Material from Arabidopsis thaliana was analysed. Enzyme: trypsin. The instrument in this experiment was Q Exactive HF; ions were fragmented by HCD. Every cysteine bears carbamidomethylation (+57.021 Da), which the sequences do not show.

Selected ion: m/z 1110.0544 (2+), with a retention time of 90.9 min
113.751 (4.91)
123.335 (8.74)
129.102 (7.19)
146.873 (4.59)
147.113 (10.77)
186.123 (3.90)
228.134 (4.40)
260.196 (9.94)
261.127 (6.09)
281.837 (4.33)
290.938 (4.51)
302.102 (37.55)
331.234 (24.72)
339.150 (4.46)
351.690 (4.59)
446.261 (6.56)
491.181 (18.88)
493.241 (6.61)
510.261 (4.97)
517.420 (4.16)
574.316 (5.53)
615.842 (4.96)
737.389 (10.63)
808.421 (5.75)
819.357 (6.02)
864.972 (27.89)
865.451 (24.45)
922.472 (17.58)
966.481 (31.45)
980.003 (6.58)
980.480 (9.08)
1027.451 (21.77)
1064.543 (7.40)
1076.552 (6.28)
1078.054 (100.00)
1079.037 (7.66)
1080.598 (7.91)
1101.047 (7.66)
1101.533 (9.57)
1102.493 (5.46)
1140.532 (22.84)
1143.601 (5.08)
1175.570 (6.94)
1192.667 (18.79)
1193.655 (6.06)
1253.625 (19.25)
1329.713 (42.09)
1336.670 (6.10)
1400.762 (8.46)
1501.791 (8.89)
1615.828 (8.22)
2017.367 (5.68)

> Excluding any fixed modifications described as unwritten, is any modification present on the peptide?
Yes, this peptide has oxidation on M1.

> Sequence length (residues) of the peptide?
Residue count: 20.

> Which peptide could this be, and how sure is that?
M(ox)LDDLNTAHILTGAYQDALK
Certainty: 99%

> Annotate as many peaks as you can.
129.102	y1-H2O
147.113	y1
228.134	int LN
260.196	y2
261.127	b2
331.234	y3
446.261	y4
491.181	b4
574.316	y5
737.389	y6
808.421	y7
819.357	b7
864.972	y16^2
865.451	y8
922.472	y17^2
966.481	y9
980.003	y18^2
1027.451	b9
1078.054	precursor-CH4SO^2
1101.047	precursor-H2O^2
1101.533	precursor-NH3^2
1140.532	b10
1192.667	y11
1253.625	b11
1329.713	y12
1336.670	b12-H2O
1400.762	y13
1501.791	y14
1615.828	y15

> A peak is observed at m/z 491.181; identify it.
m/z 491.181 is labelled b4, which refers to the first 4 residues (MLDD), charge 1+.